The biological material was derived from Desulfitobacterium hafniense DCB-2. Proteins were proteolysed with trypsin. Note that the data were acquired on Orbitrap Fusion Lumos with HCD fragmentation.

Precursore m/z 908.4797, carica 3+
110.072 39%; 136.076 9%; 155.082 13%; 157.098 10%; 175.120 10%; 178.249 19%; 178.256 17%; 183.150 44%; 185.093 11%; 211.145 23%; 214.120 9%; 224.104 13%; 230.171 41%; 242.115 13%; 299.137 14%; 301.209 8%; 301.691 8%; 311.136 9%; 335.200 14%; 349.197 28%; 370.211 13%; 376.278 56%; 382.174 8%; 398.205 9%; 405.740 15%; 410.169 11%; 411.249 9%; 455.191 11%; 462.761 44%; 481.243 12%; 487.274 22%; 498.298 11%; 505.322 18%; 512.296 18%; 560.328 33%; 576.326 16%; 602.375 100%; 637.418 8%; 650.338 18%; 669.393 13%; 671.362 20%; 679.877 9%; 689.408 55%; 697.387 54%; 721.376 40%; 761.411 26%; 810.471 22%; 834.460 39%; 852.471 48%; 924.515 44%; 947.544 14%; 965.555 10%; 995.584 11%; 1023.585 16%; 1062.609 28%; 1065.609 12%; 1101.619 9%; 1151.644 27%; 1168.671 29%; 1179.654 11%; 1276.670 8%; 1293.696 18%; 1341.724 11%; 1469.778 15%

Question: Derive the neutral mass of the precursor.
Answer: Result 2722.417 Da; calc: (m/z − 1.00728) × 3.

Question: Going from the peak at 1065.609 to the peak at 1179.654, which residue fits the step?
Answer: Observed difference: 114.045. Matching residue: asparagine (N). Residue mass: 114.043.

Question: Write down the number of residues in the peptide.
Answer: 22 amino acid residues.

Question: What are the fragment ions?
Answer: 175.120: y1 +R | 411.249: y3 +HV | 637.418: y5 +II | 1065.609: y9 | 1179.654: y10 +N | 301.209: b1 +(+229.16)-A | 487.274: b3 +AD | 650.338: b4 +Y | 721.376: b5 +A | 834.460: b6 +L | 947.544: b7 +I | 1101.619: b9-CH4SO | 110.072: imm(H) | 136.076: imm(Y) | 230.171: cleaved tag

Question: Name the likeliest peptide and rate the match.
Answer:
#1 (+229.16)-AADYALIM(+15.99)AQHNNAEVEIIHVR 99%

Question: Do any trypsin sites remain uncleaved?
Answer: The peptide contains none.